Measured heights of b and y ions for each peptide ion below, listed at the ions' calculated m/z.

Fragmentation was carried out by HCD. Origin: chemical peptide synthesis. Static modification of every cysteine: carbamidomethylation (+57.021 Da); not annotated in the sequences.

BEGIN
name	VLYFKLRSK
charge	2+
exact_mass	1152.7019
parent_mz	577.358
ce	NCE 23
m/z	int	annotation
147.11	70	y1
213.16	310	b2
234.14	60	y2
376.22	190	b3
389.75	40	y6++
390.25	80	y3
460.79	60	b7++
471.28	999	y7++
503.33	200	y4
523.29	60	b4
527.82	380	y8++
631.42	270	y5
651.39	30	b5
764.47	40	b6
778.49	400	y6
920.57	50	b7
941.56	569	y7
END

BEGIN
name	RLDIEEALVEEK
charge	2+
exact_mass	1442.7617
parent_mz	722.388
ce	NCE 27
m/z	int	annotation
147.11	450	y1
270.19	40	b2
276.16	869	y2
385.22	430	b3
405.20	490	y3
414.22	180	b7++
470.76	230	b8++
498.30	50	b4
504.27	280	y4
520.29	250	b9++
584.81	60	b10++
617.35	90	y5
627.35	100	b5
688.39	150	y6
756.39	210	b6
817.43	70	y7
827.43	370	b7
940.51	709	b8
1039.58	849	b9
1059.56	240	y9
1168.62	999	b10
1174.58	40	y10
1287.67	30	y11
1297.66	500	b11
END

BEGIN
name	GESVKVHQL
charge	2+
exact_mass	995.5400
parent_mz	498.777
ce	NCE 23
m/z	int	annotation
187.07	180	b2
260.16	220	y2
274.10	100	b3
362.23	40	y6++
369.20	40	b7++
373.17	50	b4
397.22	130	y3
405.75	509	y7++
433.23	999	b8++
470.27	50	y8++
496.29	110	y4
501.27	10	b5
600.34	100	b6
624.38	230	y5
723.45	80	y6
737.39	539	b7
810.48	270	y7
END